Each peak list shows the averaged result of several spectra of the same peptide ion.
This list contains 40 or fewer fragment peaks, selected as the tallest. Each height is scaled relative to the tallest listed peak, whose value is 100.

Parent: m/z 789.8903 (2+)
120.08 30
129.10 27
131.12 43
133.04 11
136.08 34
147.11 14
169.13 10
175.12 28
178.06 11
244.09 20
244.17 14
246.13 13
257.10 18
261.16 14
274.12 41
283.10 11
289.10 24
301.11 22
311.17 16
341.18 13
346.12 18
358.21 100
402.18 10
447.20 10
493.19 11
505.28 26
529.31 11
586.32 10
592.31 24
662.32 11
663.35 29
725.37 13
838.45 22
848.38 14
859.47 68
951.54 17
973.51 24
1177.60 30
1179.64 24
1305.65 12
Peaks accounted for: 147.11 [y1 +K], 261.16 [y2 +N], 358.21 [y3 +P], 505.28 [y4 +F], 592.31 [y5 +S], 663.35 [y6 +A], 859.47 [y8 +PV], 973.51 [y9 +N], 1177.60 [y11 +GF], 1305.65 [y12 +Q], 274.12 [b2 +IC[+57.0215]], 402.18 [b3 +Q], 129.10 [y1-H2O], 341.18 [y3-NH3], 246.13 [a2], 289.10 [internal-C[+57.0215]Q], 311.17 [internal-NPV], 346.12 [internal-C[+57.0215]QG], 447.20 [internal-QGFN], 493.19 [internal-C[+57.0215]QGF], 120.08 [immonium F], 133.04 [immonium C(cam)]
Sequences that fit:
* IC[+57.0215]QGFNPVASFPNK 0.99
Modifications: carbamidomethylation on C2 | Chemical formula: C71H107N19O20S | Monoisotopic mass: 1577.7660 Da | Share of listed intensity explained: 63% | Backbone bonds with an ion: 10 of 13 | From protein: Formate dehydrogenase-O major subunit (fdoG, P32176) | Protein positions: 553-566

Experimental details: The analysed material came from Escherichia coli. Dissociation method: HCD.